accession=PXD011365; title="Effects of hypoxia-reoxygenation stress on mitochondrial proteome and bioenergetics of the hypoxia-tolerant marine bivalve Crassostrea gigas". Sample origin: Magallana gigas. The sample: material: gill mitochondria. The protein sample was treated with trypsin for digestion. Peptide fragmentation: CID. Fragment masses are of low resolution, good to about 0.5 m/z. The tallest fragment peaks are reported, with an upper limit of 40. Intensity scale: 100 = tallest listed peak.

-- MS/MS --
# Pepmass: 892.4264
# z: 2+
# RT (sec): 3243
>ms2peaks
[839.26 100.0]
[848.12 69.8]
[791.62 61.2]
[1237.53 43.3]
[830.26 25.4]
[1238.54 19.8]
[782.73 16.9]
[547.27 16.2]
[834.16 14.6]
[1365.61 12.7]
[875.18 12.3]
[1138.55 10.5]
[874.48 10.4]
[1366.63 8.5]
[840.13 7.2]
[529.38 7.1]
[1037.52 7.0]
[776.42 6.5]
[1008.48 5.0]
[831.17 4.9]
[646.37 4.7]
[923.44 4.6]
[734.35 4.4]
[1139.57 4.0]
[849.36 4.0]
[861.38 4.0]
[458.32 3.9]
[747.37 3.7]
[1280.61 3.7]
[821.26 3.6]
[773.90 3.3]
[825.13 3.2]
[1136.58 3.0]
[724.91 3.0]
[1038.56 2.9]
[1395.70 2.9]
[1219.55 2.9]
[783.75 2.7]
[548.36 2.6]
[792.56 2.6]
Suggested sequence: TTWDGSKFNTVQTDIA [very strong]
Modified residues: none; Theoretical neutral mass: 1782.8424 Da; Precursor error: -2.4 ppm; Explained intensity: 58%; Bond coverage: 10 of 15; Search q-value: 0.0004; Order not shown by the fragments: T1-W3, G5-S6, T13-I15
Identified fragments:
m/z 529.38: y5-H2O+
m/z 547.27: y5+
m/z 548.36: y5+ isotope
m/z 646.37: y6+
m/z 747.37: y7+
m/z 776.42: b7+
m/z 791.62: y14++ or b14++
m/z 848.12: b15++
m/z 861.38: y8+
m/z 923.44: b8+
m/z 1008.48: y9+
m/z 1037.52: b9+
m/z 1038.56: b9+ isotope
m/z 1136.58: y10+
m/z 1138.55: b10+
m/z 1139.57: b10+ isotope
m/z 1219.55: b11-H2O+
m/z 1237.53: b11+
m/z 1238.54: b11+ isotope
m/z 1280.61: y12+
m/z 1365.61: b12+
m/z 1366.63: b12+ isotope
m/z 1395.70: y13+